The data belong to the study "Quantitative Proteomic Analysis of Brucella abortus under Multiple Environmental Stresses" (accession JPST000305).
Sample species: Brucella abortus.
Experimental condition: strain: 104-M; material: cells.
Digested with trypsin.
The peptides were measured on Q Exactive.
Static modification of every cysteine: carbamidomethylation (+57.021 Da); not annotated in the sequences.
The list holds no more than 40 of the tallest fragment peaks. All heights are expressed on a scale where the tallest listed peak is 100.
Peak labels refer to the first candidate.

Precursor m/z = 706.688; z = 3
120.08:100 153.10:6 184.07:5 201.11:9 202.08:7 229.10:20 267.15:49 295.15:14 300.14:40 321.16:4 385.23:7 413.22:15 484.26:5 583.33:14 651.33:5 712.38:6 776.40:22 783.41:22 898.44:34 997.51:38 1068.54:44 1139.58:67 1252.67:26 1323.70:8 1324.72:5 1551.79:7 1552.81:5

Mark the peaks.
120.08 (imm(F)), 184.07 (int(NS-18)), 201.11 (int(PM-28)), 202.08 (int(NS)), 229.10 (int(PM)), 267.15 (a2), 295.15 (b2), 300.14 (int(APM)), 413.22 (int(PMAI)), 484.26 (int(PMAIA)), 583.33 (y5), 712.38 (y6), 776.40 (y15^2), 783.41 (y7), 898.44 (y8), 997.51 (y9), 1068.54 (y10), 1139.58 (y11), 1252.67 (y12), 1323.70 (y13), 1551.79 (y15)

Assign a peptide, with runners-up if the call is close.
FFNSAPMAIAAVDAEGHTLR
Match probability: 99%

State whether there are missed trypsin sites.
Missed cleavages: none.